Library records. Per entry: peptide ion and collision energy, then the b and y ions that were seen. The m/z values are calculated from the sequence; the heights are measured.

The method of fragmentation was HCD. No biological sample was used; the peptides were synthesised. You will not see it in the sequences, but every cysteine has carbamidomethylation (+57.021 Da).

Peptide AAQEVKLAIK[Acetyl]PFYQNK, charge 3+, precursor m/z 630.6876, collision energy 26
m=143.0815 i=5 "b_2", m=147.1128 i=1 "y_1", m=261.1557 i=2 "y_2", m=271.1401 i=4 "b_3"
m=389.2143 i=2 "y_3", m=398.7030 i=27 "y_6++", m=400.1827 i=4 "b_4", m=483.7558 i=9 "y_7++"
m=499.2511 i=7 "b_5", m=540.2979 i=1 "y_8++", m=547.8320 i=4 "b_10++", m=552.2776 i=7 "y_4"
m=696.4059 i=5 "y_11++", m=699.3461 i=6 "y_5", m=740.4301 i=5 "b_7", m=745.9401 i=8 "y_12++"
m=796.3988 i=100 "y_6", m=810.4614 i=12 "y_13++", m=811.4672 i=14 "b_8", m=874.4907 i=9 "y_14++"
m=924.5513 i=21 "b_9", m=966.5043 i=9 "y_7", m=1079.5884 i=2 "y_8", m=1094.6569 i=6 "b_10"
m=1150.6255 i=2 "y_9", m=1263.7096 i=2 "y_10"

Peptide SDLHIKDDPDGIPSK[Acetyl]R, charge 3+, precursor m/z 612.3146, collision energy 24
m=265.1583 i=31 "y_4++", m=432.2565 i=2 "y_3", m=453.2092 i=5 "b_4", m=456.2509 i=20 "y_8++"
m=462.7247 i=10 "b_8++", m=511.2511 i=3 "b_9++", m=529.3093 i=100 "y_4", m=566.2933 i=7 "b_5"
m=568.7646 i=16 "b_10++", m=597.2753 i=26 "b_11++", m=635.3253 i=3 "y_11++", m=642.3933 i=2 "y_5"
m=653.8173 i=63 "b_12++", m=691.8674 i=7 "y_12++", m=699.4148 i=9 "y_6", m=760.3968 i=7 "y_13++"
m=814.4418 i=3 "y_7", m=911.4945 i=5 "y_8", m=924.4421 i=17 "b_8", m=1193.5433 i=5 "b_11"
m=1306.6273 i=8 "b_12"

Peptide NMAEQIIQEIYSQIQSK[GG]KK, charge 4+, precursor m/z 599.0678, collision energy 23
m=246.0907 i=8 "b_2", m=317.1278 i=2 "b_3", m=423.2638 i=2 "y_6++", m=446.1704 i=2 "b_4"
m=446.2576 i=4 "y_10+++", m=487.2931 i=2 "y_7++", m=530.8091 i=9 "y_8++", m=531.9580 i=13 "y_12+++"
m=569.6527 i=13 "y_13+++", m=574.2289 i=14 "b_5", m=607.3474 i=4 "y_14+++", m=612.3408 i=55 "y_9++"
m=650.0336 i=5 "y_15+++", m=668.8828 i=29 "y_10++", m=687.3130 i=50 "b_6", m=693.0478 i=2 "y_16+++"
m=716.7268 i=12 "y_17+++", m=733.4041 i=59 "y_11++", m=760.4070 i=3 "y_18+++", m=797.4334 i=100 "y_12++"
m=800.3971 i=10 "b_7", m=853.9754 i=13 "y_13++", m=910.5175 i=3 "y_14++", m=928.4557 i=2 "b_8"
m=974.5468 i=4 "y_15++", m=1057.4983 i=8 "b_9"

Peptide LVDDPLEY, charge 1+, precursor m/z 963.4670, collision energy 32
m=182.0812 i=7 "y_1", m=213.1598 i=60 "b_2", m=311.1237 i=23 "y_2", m=328.1867 i=24 "b_3"
m=424.2078 i=11 "y_3", m=443.2137 i=73 "b_4", m=521.2606 i=100 "y_4", m=540.2664 i=59 "b_5"
m=636.2875 i=5 "y_5", m=653.3505 i=32 "b_6", m=782.3931 i=18 "b_7"

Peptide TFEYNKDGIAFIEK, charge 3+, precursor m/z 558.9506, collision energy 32
m=147.1128 i=47 "y_1", m=249.1234 i=100 "b_2", m=268.6576 i=2 "y_4++", m=276.1554 i=62 "y_2"
m=378.1660 i=13 "b_3", m=389.2395 i=46 "y_3", m=510.7899 i=22 "y_9++", m=536.3079 i=43 "y_4"
m=567.8113 i=38 "y_10++", m=607.3450 i=79 "y_5", m=649.3430 i=60 "y_11++", m=713.8643 i=90 "y_12++"
m=720.4291 i=8 "y_6", m=777.4505 i=47 "y_7", m=787.3985 i=29 "y_13++", m=892.4775 i=69 "y_8"
m=898.3941 i=3 "b_7", m=955.4156 i=13 "b_8", m=1020.5724 i=21 "y_9", m=1068.4996 i=1 "b_9"
m=1134.6154 i=18 "y_10", m=1139.5367 i=1 "b_10", m=1297.6787 i=3 "y_11"